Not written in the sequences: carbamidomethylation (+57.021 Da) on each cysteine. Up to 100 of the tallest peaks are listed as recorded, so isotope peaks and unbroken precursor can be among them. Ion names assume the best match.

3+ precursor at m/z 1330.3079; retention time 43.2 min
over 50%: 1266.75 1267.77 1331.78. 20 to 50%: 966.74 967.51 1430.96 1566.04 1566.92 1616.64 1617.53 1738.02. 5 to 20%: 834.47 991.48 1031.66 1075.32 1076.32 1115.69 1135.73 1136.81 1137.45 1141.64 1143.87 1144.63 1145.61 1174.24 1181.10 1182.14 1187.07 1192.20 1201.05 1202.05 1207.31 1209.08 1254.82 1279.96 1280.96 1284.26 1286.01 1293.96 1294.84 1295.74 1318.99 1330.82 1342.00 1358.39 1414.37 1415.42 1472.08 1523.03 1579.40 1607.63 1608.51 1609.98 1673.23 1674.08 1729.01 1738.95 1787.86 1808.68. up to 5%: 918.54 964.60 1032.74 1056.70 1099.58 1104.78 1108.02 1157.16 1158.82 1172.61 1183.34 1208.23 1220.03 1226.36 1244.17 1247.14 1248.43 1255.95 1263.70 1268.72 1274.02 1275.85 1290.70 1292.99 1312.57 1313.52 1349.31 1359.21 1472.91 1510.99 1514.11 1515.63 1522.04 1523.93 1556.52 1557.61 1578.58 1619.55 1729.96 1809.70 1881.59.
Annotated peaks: 834.47 is y7; 1075.32 is y18^2; 1414.37 is y23^2; 1472.08 is y24^2 +N[+0.9840]; 1566.04 is y26^2 +ST; 1616.64 is y27^2 +T; 1673.23 is y28^2 +L; 1144.63 is b11-H2O; 966.74 is b25^3 or y16^2
Best hit: EVSTVELTSTN[+0.9840]LEWLHGCPPPYHTFEEPTYVNLK (confidence 0.35) / EVSTVELTSTNLEWLHGCPPPYHTFEEPTYVN[+0.9840]LK (confidence 0.20)
Same sequence; the site is what is uncertain.
Measured neutral mass: 3987.902 Da

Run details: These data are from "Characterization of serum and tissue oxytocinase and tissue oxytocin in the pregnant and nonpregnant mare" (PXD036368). The sample comes from Equus caballus. Enzyme used for proteolysis: trypsin. Measurements were performed with Orbitrap Fusion as the instrument. Fragment tolerance: 0.5 m/z.